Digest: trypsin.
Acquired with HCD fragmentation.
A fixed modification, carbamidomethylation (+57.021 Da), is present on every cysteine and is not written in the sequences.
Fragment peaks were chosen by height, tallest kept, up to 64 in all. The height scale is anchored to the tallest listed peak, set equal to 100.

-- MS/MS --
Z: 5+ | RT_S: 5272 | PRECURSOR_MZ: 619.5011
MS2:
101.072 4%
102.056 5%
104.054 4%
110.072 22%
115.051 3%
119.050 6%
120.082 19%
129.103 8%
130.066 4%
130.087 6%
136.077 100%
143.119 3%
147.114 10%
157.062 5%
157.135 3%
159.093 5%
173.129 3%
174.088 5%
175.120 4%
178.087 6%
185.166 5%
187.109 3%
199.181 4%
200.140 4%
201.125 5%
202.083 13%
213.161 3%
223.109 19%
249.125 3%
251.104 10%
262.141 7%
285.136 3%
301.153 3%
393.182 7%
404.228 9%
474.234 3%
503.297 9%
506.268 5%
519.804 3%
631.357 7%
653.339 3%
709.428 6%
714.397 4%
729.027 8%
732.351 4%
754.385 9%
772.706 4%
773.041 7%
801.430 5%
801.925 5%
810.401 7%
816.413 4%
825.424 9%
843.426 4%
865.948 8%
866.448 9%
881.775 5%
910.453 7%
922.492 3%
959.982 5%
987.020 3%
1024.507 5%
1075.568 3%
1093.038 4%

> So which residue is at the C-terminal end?
That is lysine (K).

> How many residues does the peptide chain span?
Peptide length = 26 residues.

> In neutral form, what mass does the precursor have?
3092.469 Da, the result of (m/z minus 1.00728) times 5.

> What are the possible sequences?
YSNSNVIMHETSQYHVQHLATFIMDK
Assignment confidence: 0.99

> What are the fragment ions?
101.072 is imm. Q, 102.056 is imm. E, 104.054 is imm. M, 110.072 is imm. H, 120.082 is imm. F, 129.103 is y1-18, 130.087 is y1-17, 136.077 is imm. Y, 147.114 is y1, 174.088 is internal SN-28, 185.166 is internal VI-28, 202.083 is internal SN, 213.161 is internal VI, 223.109 is a2, 249.125 is internal TF, 251.104 is b2, 262.141 is y2, 301.153 is internal SNV, 393.182 is y3, 506.268 is y4, 653.339 is y5, 729.027 is y18^3, 754.385 is y6, 772.706 is y19^3, 773.041 is y19^3 iso1, 810.401 is y20^3, 825.424 is y7, 843.426 is y21^3, 865.948 is y14^2, 866.448 is y14^2 iso1, 910.453 is y23^3, 959.982 is y16^2, 1024.507 is y17^2, 1075.568 is y9, 1093.038 is y18^2

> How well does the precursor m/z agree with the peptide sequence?
The calculated m/z equals 619.4970; accordingly, the error equals +6.7 ppm.